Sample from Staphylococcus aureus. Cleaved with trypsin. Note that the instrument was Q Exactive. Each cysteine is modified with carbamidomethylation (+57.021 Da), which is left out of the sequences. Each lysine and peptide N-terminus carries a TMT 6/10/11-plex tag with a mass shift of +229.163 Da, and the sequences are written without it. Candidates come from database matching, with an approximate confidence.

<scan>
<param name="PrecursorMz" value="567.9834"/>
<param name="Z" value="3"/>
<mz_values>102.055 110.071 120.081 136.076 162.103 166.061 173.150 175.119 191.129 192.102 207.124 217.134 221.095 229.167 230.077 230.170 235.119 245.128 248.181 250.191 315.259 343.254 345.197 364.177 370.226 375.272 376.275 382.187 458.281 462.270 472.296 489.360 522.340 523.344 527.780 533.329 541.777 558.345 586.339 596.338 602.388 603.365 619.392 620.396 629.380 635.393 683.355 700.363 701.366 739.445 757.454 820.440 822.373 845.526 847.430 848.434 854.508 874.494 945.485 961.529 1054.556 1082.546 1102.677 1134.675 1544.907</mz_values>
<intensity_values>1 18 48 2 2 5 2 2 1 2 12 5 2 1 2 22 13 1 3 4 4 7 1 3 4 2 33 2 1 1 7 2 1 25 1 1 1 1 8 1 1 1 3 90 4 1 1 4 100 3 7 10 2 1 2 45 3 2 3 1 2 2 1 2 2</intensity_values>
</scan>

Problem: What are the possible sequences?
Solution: IENDFPHPFK
Match probability: 99%

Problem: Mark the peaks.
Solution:
m/z 701.366: b4
m/z 620.396: y3
m/z 120.081: imm F
m/z 848.434: b5
m/z 376.275: y1
m/z 523.344: y2
m/z 230.170: tag ion
m/z 110.071: imm H
m/z 235.119: internal PH
m/z 207.124: internal PH-CO
m/z 820.440: a5
m/z 586.339: b3
m/z 472.296: b2
m/z 343.254: b1
m/z 757.454: y4
m/z 217.134: internal FP-CO
m/z 315.259: a1
m/z 739.445: y4-H2O
m/z 854.508: y5
m/z 945.485: b6
m/z 1082.546: b7
m/z 382.187: internal FPH
m/z 1054.556: a7
m/z 230.077: internal ND
m/z 602.388: y3-H2O
m/z 541.777: b7++
m/z 683.355: b4-H2O
m/z 102.055: imm E
m/z 245.128: internal FP
m/z 603.365: y3-NH3
m/z 558.345: a3

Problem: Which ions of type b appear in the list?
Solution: b1, b2, b3, b4, b5, b6 and b7.

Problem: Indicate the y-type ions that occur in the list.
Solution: y1, y2, y3, y4 and y5.